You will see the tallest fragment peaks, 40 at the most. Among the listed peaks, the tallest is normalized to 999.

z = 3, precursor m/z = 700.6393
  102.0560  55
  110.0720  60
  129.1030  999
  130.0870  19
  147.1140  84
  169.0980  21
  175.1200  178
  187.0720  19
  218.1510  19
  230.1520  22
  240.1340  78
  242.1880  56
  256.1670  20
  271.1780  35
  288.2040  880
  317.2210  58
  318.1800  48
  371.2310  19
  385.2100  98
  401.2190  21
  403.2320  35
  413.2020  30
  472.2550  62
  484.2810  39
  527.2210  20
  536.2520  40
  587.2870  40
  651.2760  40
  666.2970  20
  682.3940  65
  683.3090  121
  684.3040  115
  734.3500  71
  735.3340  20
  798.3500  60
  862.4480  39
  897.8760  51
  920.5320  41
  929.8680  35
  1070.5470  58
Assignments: imm. E 102.0560, y1-18 129.1030, y1-17 130.0870, y1 147.1140, b2 242.1880, y3 318.1800, b3 371.2310, y4-64 401.2190, y5-64 472.2550, y5 536.2520, y6 651.2760, y7-64 734.3500, y7 798.3500, y8-64 862.4480, y16-64^2 897.8760, y16^2 929.8680
Possible identities:
1. LKEDDGEEEEKFDAM(+15.99)GNK [0.90]
Modifications: oxidation on M15; Theoretical neutral mass: 2098.9001 Da; Error: -1.9 ppm; Bond coverage: 7 of 17; From protein: Elongation factor 3 (NCU07922, Q7S9Z6); Location: 1000-1017; Protein's organism: Neurospora crassa; Measured neutral mass: 2098.896 Da; Residues the ladder does not order: L1-K2, D4-K11, A14-M15, G16-N17

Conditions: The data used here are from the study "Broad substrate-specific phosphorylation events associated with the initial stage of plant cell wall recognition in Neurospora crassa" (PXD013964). This sample is of Neurospora crassa origin. Sample conditions: strain: FGSC 2489; genotype: wild type; medium: Vogel's salts, pre-grown on 2% sucrose; treatment: D-xylose; dose: 2 mM; time: 2 minute. Proteolytic enzyme: trypsin. The instrument in this experiment was Q Exactive.